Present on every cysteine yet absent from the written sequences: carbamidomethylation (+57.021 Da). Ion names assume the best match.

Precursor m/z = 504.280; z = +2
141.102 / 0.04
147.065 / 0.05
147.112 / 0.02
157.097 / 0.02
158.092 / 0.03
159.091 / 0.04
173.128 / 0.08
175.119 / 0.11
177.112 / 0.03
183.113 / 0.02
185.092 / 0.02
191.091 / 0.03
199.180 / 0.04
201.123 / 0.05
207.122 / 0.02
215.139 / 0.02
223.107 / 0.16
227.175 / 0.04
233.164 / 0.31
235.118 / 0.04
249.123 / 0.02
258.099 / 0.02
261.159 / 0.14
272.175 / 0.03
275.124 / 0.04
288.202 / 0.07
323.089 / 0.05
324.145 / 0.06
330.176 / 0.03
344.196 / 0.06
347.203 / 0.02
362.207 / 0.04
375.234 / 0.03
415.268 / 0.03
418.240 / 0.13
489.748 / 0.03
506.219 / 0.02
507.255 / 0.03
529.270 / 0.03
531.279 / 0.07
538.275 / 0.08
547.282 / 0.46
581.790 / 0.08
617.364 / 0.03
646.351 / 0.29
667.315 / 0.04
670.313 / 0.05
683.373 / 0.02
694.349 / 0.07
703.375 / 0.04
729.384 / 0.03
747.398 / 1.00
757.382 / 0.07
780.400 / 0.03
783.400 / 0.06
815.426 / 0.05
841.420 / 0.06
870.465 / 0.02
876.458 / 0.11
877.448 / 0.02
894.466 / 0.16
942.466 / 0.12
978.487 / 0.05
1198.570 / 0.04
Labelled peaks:
m/z 747.398: y7
m/z 547.282: y5
m/z 233.164: a2
m/z 646.351: y6
m/z 894.466: y8
m/z 261.159: b2
m/z 418.240: y4
m/z 175.119: y1
m/z 876.458: y8-H2O
m/z 173.128: internal-TV-CO
m/z 344.196: b3-H2O
m/z 815.426: b8-H2O
m/z 201.123: internal-TV
m/z 362.207: b3
m/z 330.176: y3-NH3
m/z 529.270: y5-H2O
m/z 729.384: y7-H2O
m/z 158.092: y1-NH3
m/z 249.123: internal-FT
m/z 183.113: internal-TV-H2O
m/z 347.203: y3
Rank 1: LFTVEATAR (0.99)
Modified residues: none
Formula: C45H74N12O14
Monoisotopic mass: 1006.5447 Da
Share of listed intensity explained: 63%
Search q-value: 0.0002
Source protein: Nephrin (NPHS1, O60500)
Location: 195-203
Neutral mass: 1006.545 Da
Stretches of unproven order: T7-A8

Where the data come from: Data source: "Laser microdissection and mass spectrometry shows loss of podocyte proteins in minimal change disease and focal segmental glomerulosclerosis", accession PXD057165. Organism(s): Homo sapiens. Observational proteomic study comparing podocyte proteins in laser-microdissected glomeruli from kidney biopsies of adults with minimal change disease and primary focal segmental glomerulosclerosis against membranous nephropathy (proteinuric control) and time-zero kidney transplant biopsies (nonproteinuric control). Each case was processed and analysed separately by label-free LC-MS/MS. Proteins were digested with trypsin. The mass spectrometer was Q Exactive.